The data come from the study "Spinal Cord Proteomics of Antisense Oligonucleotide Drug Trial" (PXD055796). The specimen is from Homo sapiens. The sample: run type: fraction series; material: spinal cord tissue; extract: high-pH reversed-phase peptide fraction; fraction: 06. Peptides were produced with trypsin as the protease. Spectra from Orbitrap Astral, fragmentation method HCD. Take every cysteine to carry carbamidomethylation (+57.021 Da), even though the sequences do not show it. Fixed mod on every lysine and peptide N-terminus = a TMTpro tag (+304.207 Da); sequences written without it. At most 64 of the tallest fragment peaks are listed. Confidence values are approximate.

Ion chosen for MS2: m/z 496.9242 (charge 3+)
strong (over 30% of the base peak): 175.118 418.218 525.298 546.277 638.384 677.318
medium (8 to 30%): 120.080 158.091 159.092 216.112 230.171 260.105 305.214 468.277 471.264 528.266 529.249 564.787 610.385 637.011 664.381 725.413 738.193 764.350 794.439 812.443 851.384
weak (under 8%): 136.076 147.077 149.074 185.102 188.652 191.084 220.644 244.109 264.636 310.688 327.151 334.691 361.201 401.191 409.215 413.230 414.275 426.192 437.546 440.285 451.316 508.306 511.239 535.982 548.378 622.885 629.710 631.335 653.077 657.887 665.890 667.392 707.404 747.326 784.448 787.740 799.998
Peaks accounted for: 136.076 (imm. Y), 158.091 (y_1-NH3), 159.092 (imm. W), 175.118 (y_1), 216.112 (internal GW-CO), 244.109 (internal GW), 260.105 (internal MQ), 305.214 (cleaved tag), 361.201 (y_2), 401.191 (y_3-NH3), 418.218 (y_3), 426.192 (y_7^2), 440.285 (a_1), 468.277 (b_1), 525.298 (b_2), 528.266 (y_4-H2O), 529.249 (y_4-NH3), 546.277 (y_4), 610.385 (a_3), 638.384 (b_3), 677.318 (y_5), 707.404 (b_4-H2O), 725.413 (b_4), 747.326 (y_6-NH3), 764.350 (y_6), 784.448 (a_5), 794.439 (b_5-H2O), 812.443 (b_5), 851.384 (y_7)
Peptide matches:
1) YGLSSMQGWR (0.99)
Calculated mass: 1487.7516 Da; Mass error: -0.5 ppm; Intensity explained: 69%; Cleavages seen: 9 of 9; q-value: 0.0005